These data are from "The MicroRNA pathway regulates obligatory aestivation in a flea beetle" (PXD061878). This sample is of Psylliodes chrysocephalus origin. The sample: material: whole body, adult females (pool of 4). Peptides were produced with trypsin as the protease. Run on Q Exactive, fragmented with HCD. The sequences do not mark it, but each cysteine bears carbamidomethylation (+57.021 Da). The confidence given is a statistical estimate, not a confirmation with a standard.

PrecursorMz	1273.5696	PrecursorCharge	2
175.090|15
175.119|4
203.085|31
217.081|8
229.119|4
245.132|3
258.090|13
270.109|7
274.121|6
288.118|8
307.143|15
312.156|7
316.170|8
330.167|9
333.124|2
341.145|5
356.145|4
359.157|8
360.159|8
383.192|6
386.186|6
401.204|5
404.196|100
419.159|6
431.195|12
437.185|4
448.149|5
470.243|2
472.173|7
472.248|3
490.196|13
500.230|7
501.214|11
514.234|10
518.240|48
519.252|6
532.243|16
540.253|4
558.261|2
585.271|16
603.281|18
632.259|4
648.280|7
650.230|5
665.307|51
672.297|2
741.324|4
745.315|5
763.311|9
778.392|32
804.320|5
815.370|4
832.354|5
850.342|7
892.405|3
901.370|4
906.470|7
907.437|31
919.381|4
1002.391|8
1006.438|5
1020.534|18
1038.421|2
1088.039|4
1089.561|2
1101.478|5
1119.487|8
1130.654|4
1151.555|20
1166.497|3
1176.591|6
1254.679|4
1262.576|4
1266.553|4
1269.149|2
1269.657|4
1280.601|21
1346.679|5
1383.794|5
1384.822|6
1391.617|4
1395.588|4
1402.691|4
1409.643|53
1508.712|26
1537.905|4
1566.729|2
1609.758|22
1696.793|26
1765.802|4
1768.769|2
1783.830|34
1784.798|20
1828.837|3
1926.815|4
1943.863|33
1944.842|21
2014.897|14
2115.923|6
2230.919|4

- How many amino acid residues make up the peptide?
  The peptide is 22 residues long.

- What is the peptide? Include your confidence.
  AMIDTACSSTVEEMLEIFNPCK [confident]

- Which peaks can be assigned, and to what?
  {"a_2": 175.090, "b_2": 203.085, "DT internal": 217.081, "ID internal": 229.119, "MI internal": 245.132, "PC internal": 258.090, "DTA-H2O internal": 270.109, "DTA internal": 288.118, "y_2": 307.143, "IDT-H2O internal": 312.156, "b_3": 316.170, "IDT internal": 330.167, "TAC internal": 333.124, "MID internal": 360.159, "y_3-H2O": 386.186, "IDTA internal": 401.204, "y_3": 404.196, "b_4": 431.195, "DTAC internal": 448.149, "y_4-H2O": 500.230, "y_4-NH3": 501.214, "b_5-H2O": 514.234, "y_4": 518.240, "b_5": 532.243, "b_6-H2O": 585.271, "b_6": 603.281, "y_5-NH3": 648.280, "y_5": 665.307, "b_7": 763.311, "y_6": 778.392, "b_8": 850.342, "y_7": 907.437, "b_10": 1038.421, "b_11-H2O": 1119.487, "y_9": 1151.555, "y_10": 1280.601, "b_13": 1395.588, "y_11": 1409.643, "y_12": 1508.712, "y_13": 1609.758, "y_14": 1696.793, "y_15-H2O": 1765.802, "y_15": 1783.830, "y_16-NH3": 1926.815, "y_16": 1943.863, "y_17": 2014.897, "y_18": 2115.923}

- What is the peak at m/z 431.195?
  Peak at m/z 431.195, assigned b_4: the first 4 residues (AMID), charge 1+.

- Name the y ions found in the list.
  y2, y3, y4, y5, y6, y7, y9, y10, y11, y12, y13, y14, y15, y16, y17 and y18.

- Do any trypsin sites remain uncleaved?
  None present.